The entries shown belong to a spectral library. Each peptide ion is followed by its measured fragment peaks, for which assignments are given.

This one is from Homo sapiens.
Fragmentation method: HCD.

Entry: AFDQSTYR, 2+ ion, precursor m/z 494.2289
	120.081 (658) <Imm-F>
	129.102 (50)
	133.060 (24)
	136.075 (78) <Imm-Y>
	143.081 (12)
	147.112 (20)
	155.081 (28)
	158.092 (11) <y1-NH3>
	169.097 (11)
	175.118 (107) <y1>
	191.117 (740) <a2>
	217.098 (12)
	219.079 (12)
	219.112 (204) <b2>
	223.107 (11)
	235.108 (27) <FD-CO internal>
	244.092 (57) <DQ internal>
	263.102 (99) <FD internal>
	318.659 (18) <y5-H2O++>
	321.155 (29) <y2-NH3>
	334.139 (67) <b3>
	338.180 (60) <y2>
	351.165 (26)
	414.162 (12)
	414.215 (11)
	439.230 (82) <y3>
	526.260 (361) <y4>
	558.747 (24)
	582.359 (25)
	605.277 (33)
	615.293 (12)
	636.310 (39) <y5-H2O>
	637.293 (153) <y5-NH3>
	654.319 (428) <y5>
	658.806 (18)
	734.313 (21)
	751.331 (56) <y6-H2O>
	752.323 (108) <y6-NH3>
	769.345 (999) <y6>
	916.412 (46) <y7>
Reliability: secure, 99%

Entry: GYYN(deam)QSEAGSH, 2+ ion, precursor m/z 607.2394
	110.071 (53) <Imm-H>
	129.102 (85)
	136.066 (49)
	136.075 (999) <Imm-Y>
	141.102 (32)
	149.044 (33)
	156.076 (154) <y1>
	166.112 (36)
	167.055 (53)
	175.118 (53)
	193.097 (626) <a2>
	221.088 (205) <b2>
	225.042 (289)
	226.154 (72)
	239.094 (321)
	243.107 (56) <y2>
	272.170 (59)
	279.096 (59) <YN(deam) internal>
	295.102 (55)
	299.059 (210)
	300.129 (164) <y3>
	344.120 (33)
	349.148 (40) <y7-H2O++>
	371.165 (238) <y4>
	387.319 (40)
	407.156 (36) <y8-NH3++>
	482.193 (38) <y5-H2O>
	497.189 (36)
	499.177 (56) <b4>
	500.209 (78) <y5>
	550.893 (35)
	574.295 (60)
	587.239 (311) <y6>
	698.268 (237) <y7-NH3>
	709.031 (67)
	715.298 (152) <y7>
	813.307 (50) <y8-NH3>
	830.325 (544) <y8>
	993.392 (360) <y9>
	1106.168 (47)
Reliability: secure, 99%